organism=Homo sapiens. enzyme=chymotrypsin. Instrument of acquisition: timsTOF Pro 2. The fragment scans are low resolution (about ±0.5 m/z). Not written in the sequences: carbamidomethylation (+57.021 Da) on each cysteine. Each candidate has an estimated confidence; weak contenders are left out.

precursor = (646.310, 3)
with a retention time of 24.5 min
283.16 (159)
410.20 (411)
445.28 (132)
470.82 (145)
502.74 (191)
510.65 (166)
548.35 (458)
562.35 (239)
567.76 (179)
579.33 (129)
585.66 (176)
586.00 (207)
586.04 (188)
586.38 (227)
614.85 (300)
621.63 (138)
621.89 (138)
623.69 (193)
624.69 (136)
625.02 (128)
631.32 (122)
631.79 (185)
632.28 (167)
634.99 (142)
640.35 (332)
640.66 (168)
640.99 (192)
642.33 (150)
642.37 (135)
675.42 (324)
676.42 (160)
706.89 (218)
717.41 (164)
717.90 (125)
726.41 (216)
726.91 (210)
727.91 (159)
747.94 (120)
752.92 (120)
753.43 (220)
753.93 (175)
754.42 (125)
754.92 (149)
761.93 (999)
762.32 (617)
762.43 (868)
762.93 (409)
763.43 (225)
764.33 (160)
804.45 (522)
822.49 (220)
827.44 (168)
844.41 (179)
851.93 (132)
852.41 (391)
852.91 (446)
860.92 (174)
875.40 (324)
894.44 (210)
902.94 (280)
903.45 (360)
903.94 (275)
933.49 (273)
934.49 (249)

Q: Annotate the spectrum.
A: 502.74 -> b9^2+, 562.35 -> y5, 631.79 -> b11^2+, 640.35 -> precursor-H2O^3+, 675.42 -> y6, 676.42 -> y6 isotope, 762.43 -> b7, 804.45 -> y7, 852.91 -> b15^2+, 860.92 -> y15^2+, 875.40 -> b8, 902.94 -> b16^2+, 933.49 -> y8

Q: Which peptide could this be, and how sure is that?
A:
#1 SEGKCAELEEELKTVTN (prob. 99%)

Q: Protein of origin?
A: Tropomyosin alpha-1 chain (TPM1, P09493), residues 186 to 202.

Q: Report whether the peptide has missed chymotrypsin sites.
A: It contains 2, located after L8 and L12.

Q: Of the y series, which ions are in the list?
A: y5, y6, y7, y8 and y15.

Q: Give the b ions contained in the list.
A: b7, b8, b9, b11, b15 and b16.